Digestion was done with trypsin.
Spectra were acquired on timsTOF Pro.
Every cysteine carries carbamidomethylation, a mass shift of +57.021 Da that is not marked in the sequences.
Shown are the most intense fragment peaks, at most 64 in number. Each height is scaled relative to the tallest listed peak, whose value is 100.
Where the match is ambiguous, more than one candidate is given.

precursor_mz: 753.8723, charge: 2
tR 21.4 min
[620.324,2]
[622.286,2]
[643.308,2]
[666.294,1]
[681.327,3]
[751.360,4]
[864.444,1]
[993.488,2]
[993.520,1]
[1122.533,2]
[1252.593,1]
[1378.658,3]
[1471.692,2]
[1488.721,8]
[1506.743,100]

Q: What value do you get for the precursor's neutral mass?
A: 1505.730 Da, the result of (m/z minus 1.00728) times 2.

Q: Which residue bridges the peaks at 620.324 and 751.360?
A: The gap equals 131.036 and corresponds to methionine (M), which has a residue mass of 131.040.

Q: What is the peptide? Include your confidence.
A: KQQEELMSADTVK
Certainty: confident
Could also be: none close

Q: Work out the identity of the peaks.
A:
ion	m/z
p	1506.743
y7	751.360
y12-17^2	681.327
y12	1378.658
y10	1122.533
y9	993.488
y6	620.324
b11-18^2	622.286
b5	643.308
y8	864.444

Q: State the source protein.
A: C3/C5 convertase (LOC109052954, A0A8C2I493, Cyprinus carpio), residues 1362 to 1374; the same sequence is also encoded elsewhere (other genes: 10).